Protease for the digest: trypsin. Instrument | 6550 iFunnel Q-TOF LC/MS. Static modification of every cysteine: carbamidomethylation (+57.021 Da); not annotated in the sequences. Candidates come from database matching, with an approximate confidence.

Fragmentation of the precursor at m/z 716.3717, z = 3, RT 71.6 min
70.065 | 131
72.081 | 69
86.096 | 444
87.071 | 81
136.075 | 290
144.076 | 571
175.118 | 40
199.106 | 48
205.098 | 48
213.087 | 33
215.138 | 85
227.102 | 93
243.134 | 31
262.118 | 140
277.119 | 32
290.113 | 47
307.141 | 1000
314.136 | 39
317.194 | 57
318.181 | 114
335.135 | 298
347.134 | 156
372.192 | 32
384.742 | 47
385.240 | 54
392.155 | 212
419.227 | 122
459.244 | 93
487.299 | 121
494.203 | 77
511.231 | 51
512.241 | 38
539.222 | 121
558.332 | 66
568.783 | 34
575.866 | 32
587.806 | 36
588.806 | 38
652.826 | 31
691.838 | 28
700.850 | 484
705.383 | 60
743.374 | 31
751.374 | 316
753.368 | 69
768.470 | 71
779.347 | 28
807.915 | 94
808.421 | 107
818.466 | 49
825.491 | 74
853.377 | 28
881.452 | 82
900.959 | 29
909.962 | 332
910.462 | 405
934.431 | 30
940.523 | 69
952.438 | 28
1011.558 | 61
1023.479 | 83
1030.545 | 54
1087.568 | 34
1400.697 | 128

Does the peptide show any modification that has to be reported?
Nope.

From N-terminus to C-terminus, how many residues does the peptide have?
Its length is 21 residues.

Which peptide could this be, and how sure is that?
EFLENYGVAIADGPLAGLAAR (confident, 99%)

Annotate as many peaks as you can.
ion	m/z
imm. P	70.065
imm. V	72.081
imm. L/I	86.096
imm. Y	136.075
y1	175.118
b2	277.119
y3	317.194
internal NYG	335.135
b3-H2O	372.192
y8²⁺	384.742
y5	487.299
y6	558.332
y8	768.470
y9	825.491
b7	853.377
b8-H2O	934.431
y10	940.523
b8	952.438
y11	1011.558
b9	1023.479

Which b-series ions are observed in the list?
b2, b7, b8 and b9.